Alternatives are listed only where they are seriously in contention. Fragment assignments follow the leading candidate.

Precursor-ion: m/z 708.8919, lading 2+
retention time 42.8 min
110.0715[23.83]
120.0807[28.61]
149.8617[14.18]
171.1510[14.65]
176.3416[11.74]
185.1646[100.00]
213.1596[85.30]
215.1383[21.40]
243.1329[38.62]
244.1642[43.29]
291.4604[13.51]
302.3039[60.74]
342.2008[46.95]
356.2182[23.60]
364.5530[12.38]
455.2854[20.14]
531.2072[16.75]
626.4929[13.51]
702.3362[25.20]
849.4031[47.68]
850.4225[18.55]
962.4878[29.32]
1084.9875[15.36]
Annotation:
ion	m/z
y2 +PK	244.1642
y7	702.3362
y8 +F	849.4031
y9 +L	962.4878
b2 +VL	213.1596
b3 +E	342.2008
b4 +L	455.2854
a2	185.1646
internal LE-CO	215.1383
internal LE	243.1329
internal LEL	356.2182
immonium F	120.0807
Likeliest peptide: VLELLFNGTGEPK, high
Modifications: none
Elemental formula: C65H105N15O20
Theoretical neutral mass: 1415.7660 Da
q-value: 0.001
Neutral mass: 1415.769 Da

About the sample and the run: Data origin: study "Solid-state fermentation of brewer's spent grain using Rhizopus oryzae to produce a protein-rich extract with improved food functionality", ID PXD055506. The study's record names Hordeum vulgare and Rhizopus arrhizus. Sample conditions: treatment: solid-state fermentation with Rhizopus oryzae; material: brewer's spent grain. enzyme=trypsin. Instrument: Q Exactive HF (fragmentation by HCD).